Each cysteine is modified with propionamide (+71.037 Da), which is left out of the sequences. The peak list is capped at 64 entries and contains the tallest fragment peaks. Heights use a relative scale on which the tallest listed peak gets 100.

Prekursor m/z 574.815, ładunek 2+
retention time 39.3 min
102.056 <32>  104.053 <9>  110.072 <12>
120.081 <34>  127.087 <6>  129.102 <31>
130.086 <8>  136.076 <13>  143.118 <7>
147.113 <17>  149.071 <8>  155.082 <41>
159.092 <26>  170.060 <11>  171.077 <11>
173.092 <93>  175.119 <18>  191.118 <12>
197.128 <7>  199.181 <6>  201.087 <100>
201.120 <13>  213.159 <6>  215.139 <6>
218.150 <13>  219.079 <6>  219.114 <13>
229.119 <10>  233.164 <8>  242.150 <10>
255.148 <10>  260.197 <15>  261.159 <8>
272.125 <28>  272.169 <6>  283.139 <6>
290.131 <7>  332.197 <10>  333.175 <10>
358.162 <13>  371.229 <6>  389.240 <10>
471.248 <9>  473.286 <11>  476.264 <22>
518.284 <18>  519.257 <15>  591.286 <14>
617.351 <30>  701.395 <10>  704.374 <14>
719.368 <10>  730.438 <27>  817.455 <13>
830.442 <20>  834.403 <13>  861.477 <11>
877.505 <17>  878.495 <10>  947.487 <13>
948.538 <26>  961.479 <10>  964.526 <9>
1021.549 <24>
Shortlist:
1) AEAFIVEELK	confident, 99%
Calculated monoisotopic mass: 1147.6125 Da
Matched intensity: 55%
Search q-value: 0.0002
Peak annotations: y1 147.113 | y2 260.197 | y3 389.240 | y4 518.284 | y5 617.351 | y6 730.438 | y7 877.505 | y8 948.538 | b2 201.087 | b3 272.125 | y1-H2O 129.102 | y1-NH3 130.086 | y3-H2O 371.229 | a2 173.092 | int AF-CO 191.118 | int IV 213.159 | int AF 219.114 | int VE 229.119 | int FI-CO 233.164 | int FI 261.159 | int AFI 332.197 | int VEE 358.162 | int IVEE 471.248 | imm. E 102.056 | imm. F 120.081
Likely co-fragmented peptide: AELDSLWDAK (2+), giving y2 218.150 | y3 333.175 | y4 519.257 | y7 834.403 | y8 947.487

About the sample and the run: Proteolytic enzyme: trypsin. Which instrument? Q Exactive.